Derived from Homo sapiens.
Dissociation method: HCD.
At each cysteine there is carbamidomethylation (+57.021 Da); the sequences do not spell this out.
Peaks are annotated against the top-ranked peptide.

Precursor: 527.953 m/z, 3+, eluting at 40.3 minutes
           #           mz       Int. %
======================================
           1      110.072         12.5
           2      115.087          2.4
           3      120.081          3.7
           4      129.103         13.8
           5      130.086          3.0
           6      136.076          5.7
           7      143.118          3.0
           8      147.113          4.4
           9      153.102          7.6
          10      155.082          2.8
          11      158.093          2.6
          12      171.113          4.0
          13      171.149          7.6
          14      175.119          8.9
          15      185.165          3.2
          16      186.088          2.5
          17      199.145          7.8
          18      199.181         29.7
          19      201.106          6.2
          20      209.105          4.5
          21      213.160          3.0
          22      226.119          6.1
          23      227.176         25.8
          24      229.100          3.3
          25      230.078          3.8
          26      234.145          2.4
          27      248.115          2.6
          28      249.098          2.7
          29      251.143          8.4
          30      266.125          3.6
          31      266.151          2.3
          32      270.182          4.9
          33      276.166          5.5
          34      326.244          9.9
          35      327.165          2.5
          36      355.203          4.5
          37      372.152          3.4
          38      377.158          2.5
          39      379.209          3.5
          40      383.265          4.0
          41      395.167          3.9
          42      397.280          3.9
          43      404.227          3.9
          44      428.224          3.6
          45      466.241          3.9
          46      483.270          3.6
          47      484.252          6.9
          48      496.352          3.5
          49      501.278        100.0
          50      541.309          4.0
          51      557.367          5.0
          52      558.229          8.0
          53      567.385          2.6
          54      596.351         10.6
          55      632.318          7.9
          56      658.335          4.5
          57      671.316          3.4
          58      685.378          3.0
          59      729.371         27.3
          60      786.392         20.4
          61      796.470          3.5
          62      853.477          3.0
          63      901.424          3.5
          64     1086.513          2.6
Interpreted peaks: 175.119 -> y1 | 276.166 -> y2 | 404.227 -> y3 | 501.278 -> y4 | 251.143 -> y4++ | 632.318 -> y5 | 729.371 -> y6 | 786.392 -> y7 | 901.424 -> y8 | 1086.513 -> y10 | 227.176 -> b2 | 326.244 -> b3 | 496.352 -> b5 | 567.385 -> b6 | 853.477 -> b9 | 158.093 -> y1-NH3 | 483.270 -> y4-H2O | 484.252 -> y4-NH3 | 199.181 -> a2 | 143.118 -> int VA-CO | 155.082 -> int GP | 171.113 -> int VA | 171.149 -> int VV-CO | 185.165 -> int LV-CO | 186.088 -> int AN | 199.145 -> int VV | 201.106 -> int PM-CO | 213.160 -> int LV | 226.119 -> int PQ | 229.100 -> int PM | 230.078 -> int ND | 270.182 -> int VVA | 327.165 -> int PQT | 372.152 -> int AAND | 383.265 -> int LVVA
Suggested sequence: ILVVAANDGPMPQTR - secure, 99%
Calculated monoisotopic mass: 1580.8345 Da | Intensity explained: 71% | Protein match: Elongation factor Tu, mitochondrial (TUFM, P49411) | Residues: 151-165 | Taxon: Homo sapiens | Stretches of unproven order: V4-A5